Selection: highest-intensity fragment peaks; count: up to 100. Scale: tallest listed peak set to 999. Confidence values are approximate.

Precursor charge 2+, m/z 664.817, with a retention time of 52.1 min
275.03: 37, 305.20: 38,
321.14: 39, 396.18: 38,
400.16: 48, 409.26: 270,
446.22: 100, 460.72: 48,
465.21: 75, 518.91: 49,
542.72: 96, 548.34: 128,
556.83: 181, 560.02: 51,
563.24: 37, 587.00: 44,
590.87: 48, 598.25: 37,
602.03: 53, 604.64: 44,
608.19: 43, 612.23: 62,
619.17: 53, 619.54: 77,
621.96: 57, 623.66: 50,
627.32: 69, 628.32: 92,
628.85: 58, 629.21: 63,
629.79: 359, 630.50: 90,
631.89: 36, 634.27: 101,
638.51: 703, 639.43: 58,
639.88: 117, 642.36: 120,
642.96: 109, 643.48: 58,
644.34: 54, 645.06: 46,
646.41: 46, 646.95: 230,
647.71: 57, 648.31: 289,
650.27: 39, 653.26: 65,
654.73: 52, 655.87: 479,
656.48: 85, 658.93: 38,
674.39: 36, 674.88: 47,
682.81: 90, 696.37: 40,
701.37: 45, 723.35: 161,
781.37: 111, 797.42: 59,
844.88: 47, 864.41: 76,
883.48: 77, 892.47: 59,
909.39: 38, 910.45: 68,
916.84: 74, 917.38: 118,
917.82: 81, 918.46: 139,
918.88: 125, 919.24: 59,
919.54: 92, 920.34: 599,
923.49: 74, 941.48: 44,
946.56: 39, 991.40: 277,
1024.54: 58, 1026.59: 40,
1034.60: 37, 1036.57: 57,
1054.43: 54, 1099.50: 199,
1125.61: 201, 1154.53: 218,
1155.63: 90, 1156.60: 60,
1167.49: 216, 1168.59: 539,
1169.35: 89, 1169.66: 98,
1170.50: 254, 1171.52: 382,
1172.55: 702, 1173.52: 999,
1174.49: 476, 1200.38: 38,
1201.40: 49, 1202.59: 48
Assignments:
409.26 → y3
701.37 → y5
864.41 → y6
465.21 → b1
628.32 → b2
920.34 → b4
991.40 → b5
1154.53 → b6
321.14 → y2-NH3
655.87 → p-H2O 2+
1155.63 → b6 isotope
ID: [TMTpro]-C[Carbamidomethyl]YYEAYR
Confidence in the match: fairly confident, 90%
Chemical formula: C54[13C]7H86N12[15N]2O17S
Calculated mass: 1327.6192 Da
Explained intensity: 18%
Bond coverage: 5 of 6
Source protein: Serine/threonine protein kinase (KY5_6481, A0A291QIF1)
Residues: 131-137
Protein's organism: Streptomyces formicae
Neutral mass: 1327.619 Da
Order taken from the database: Y3-E4

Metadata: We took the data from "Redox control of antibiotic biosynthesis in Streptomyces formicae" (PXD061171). Taxonomy: Streptomyces formicae. Sample conditions: material: whole-cell biomass; medium: SFM agar; time: 5 days growth. The peptides come from proteins digested with trypsin. Instrument used: Orbitrap Eclipse. Fragmentation used: CID. Fragment m/z values are accurate only to about 0.5.